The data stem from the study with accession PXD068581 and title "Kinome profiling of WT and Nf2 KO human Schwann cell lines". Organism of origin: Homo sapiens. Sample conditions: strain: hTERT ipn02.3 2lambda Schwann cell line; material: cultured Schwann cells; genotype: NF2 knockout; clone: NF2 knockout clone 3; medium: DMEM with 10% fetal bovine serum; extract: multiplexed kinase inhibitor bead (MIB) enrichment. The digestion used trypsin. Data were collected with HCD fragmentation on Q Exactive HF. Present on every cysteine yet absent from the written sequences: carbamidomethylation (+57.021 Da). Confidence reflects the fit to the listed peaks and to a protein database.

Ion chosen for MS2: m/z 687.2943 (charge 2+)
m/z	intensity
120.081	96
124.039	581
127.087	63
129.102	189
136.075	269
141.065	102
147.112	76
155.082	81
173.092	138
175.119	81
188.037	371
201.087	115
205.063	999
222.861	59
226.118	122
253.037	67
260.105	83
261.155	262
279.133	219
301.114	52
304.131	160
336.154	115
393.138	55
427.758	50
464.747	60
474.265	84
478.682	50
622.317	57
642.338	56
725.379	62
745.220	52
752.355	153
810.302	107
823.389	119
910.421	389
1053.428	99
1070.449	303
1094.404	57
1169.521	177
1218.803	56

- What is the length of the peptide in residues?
  12 residues long.

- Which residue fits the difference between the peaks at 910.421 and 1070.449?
  The match is cysteine (C) with carbamidomethylation: gap 160.028, residue mass 160.031.

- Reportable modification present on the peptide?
  Reportable modification: yes; oxidation on M2.

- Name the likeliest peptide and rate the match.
  GM[Oxidation]VCSAYDNVNK
Certainty: near certain, 99%

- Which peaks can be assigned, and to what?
  205.06 → b(2)
910.42 → y(8)
1070.45 → y(9)
136.08 → imm Y
261.16 → y(2)
129.10 → y(1)-H2O
1169.52 → y(10)
304.13 → b(3)
752.36 → y(6)
823.39 → y(7)
141.07 → b(2)-CH4SO
1053.43 → y(9)-NH3
474.27 → y(4)
260.11 → VC internal
147.11 → y(1)
393.14 → YDN internal